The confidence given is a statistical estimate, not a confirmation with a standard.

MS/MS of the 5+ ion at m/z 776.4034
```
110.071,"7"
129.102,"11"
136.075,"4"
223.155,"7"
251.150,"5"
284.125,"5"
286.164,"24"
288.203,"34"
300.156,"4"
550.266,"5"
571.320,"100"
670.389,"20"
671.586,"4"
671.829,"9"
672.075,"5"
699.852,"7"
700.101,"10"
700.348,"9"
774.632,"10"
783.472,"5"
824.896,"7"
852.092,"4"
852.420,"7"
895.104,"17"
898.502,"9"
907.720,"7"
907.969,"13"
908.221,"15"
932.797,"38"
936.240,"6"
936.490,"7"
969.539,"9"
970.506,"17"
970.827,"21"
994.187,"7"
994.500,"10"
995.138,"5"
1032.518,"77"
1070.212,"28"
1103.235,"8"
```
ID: HIGPQGEERREMLDSLGYRTLDELIADIVPADIR, very likely
Formula: C167H273N49O55S | Intensity explained: 74% | Cleavages seen: 11 of 33 | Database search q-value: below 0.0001 | Protein match: Glycine dehydrogenase (decarboxylating) (gcvP, B2UNH4) | Residues: 11-44 | Neutral mass: 3876.981 Da
Interpreted peaks: 288.203 y2 | 571.320 y5 | 286.164 y5^2 | 670.389 y6 | 783.472 y7 | 898.502 y8 | 969.539 y9 | 251.150 b2 | 824.896 b14^2 | 550.266 b14^3 | 852.092 b22^3 | 895.104 b23^3 | 932.797 b24^3 | 970.506 b25^3 | 1032.518 b27^3 | 1070.212 b28^3 | 1103.235 b29^3 | 223.155 a2 | 284.125 PAD internal | 300.156 IAD internal | 110.071 H immonium | 136.075 Y immonium | 852.420 b22^3 iso1

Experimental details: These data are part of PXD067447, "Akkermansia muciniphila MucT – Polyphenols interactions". The biological material was derived from Akkermansia muciniphila ATCC BAA-835. The peptides come from proteins digested with trypsin. The instrument was Orbitrap Exploris 480, and the fragmentation method was HCD.